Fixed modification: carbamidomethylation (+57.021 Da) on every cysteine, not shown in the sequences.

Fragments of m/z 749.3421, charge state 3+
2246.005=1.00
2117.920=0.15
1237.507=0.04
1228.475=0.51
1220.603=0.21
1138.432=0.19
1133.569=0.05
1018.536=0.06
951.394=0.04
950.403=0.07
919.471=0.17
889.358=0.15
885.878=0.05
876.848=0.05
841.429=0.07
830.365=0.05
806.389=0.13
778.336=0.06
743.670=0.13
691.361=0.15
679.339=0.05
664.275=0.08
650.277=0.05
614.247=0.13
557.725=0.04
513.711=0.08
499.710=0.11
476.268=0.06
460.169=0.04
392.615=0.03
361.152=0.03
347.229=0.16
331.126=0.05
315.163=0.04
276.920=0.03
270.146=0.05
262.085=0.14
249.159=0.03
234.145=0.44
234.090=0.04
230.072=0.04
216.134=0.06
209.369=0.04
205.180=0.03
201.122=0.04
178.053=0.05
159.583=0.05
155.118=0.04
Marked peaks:
y2+ +SK: 234.145
y3+ +L: 347.229
y4+ +E: 476.268
y6+ +SQ: 691.361
y7+ +D: 806.389
y8+ +I: 919.471
y9+ +V: 1018.536
y10+ +D: 1133.569
y11+ +S: 1220.603
y12++ +H: 679.339
y19+: 2117.920
b3+ +KAN(+0.98): 315.163
b8+: 889.358
b9++ +H: 513.711
b11+ +SD: 1228.475
b12++ +V: 664.275
b14++ +ID: 778.336
b16++ +SQ: 885.878
b17++ +E: 950.403
y2-H2O+: 216.134
precursor-NH3+++: 743.670
precursor+: 2246.005
int. ESN: 331.126
int. ESNE: 460.169
Top hit: KAN(+0.98)DESNEHSDVIDSQELSK, 75% or KANDESN(+0.98)EHSDVIDSQELSK, 15%
Species: Homo sapiens

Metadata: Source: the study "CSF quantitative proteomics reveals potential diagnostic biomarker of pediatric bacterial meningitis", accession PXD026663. Taxon: Homo sapiens. The sample: material: cerebrospinal fluid. Protease used: trypsin. The peptides were measured on Q Exactive. The software merged each recognised isotope cluster into one peak at charge 1.